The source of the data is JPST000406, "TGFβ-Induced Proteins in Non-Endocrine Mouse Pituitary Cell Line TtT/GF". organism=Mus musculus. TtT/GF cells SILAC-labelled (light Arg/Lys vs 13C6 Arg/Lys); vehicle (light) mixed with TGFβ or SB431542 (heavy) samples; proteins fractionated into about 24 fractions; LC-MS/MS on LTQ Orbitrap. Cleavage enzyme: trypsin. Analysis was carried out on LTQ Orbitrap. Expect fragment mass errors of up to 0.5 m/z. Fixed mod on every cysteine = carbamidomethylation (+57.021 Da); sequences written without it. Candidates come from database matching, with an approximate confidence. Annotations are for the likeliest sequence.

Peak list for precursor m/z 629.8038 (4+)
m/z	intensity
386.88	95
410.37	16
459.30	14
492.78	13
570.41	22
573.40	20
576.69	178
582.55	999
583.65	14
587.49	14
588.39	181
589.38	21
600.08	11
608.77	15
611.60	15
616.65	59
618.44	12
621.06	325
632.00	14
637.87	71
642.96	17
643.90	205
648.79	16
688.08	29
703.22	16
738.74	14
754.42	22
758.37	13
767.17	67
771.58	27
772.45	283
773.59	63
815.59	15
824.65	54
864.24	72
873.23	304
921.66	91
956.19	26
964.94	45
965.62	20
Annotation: y4 = 573.40 | y11++ = 688.08 | y13++ = 767.17 | y14++ = 824.65 | y15++ = 873.23 | y15+++ = 582.55 | y17++ = 964.94 | y17+++ = 643.90 | b6 = 588.39 | b8 = 772.45 | b8++ = 386.88 | y17-H2O++ = 956.19 | b6-H2O = 570.41 | b8-H2O = 754.42 | y15-H2O+++ or y15-NH3+++ = 576.69 | b6 13C = 589.38 | b8 13C = 773.59
Sequence: R(+6)PGAAEPSPDGTTGHTYNQYTQR(+6)
Confidence in the match: 99%
Molecular formula: C93[13C]12H158N34O38
Theoretical neutral mass: 2515.1879 Da
Precursor error: -0.7 ppm
Share of listed intensity explained: 74%
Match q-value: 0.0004
Protein: Fibronectin (Fn1, P11276)
Species: Mus musculus
Precursor neutral mass: 2515.186 Da